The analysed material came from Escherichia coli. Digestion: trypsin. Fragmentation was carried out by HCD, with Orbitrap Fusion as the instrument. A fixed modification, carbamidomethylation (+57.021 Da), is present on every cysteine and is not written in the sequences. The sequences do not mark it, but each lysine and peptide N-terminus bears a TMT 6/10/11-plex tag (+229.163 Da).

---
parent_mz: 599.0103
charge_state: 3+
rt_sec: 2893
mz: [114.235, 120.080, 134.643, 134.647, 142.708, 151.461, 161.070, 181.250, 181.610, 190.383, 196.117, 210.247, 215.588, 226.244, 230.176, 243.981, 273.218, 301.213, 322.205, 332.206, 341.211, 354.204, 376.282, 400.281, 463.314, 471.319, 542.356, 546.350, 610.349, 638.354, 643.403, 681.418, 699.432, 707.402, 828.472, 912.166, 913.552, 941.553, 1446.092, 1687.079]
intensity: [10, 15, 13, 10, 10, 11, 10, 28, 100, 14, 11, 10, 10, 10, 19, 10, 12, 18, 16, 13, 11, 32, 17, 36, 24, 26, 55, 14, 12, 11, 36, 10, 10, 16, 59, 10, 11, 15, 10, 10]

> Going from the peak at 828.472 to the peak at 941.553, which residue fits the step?
Gap: 113.081 | Match: leucine or isoleucine (L/I) | Residue mass: 113.084

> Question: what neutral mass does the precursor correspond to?
From (m/z − 1.00728) × 3 we get 1794.009 Da.

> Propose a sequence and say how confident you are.
VAPTTELFPM[Oxidation]SK (99%)

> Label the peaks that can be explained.
376.282 y1 | 463.314 y2 | 610.349 y3 | 707.402 y4 | 354.204 y4++ | 400.281 b2 | 699.432 b5 | 828.472 b6 | 941.553 b7 | 546.350 y3-CH4SO | 643.403 y4-CH4SO | 322.205 y4-CH4SO++ | 681.418 b5-H2O | 120.080 imm. F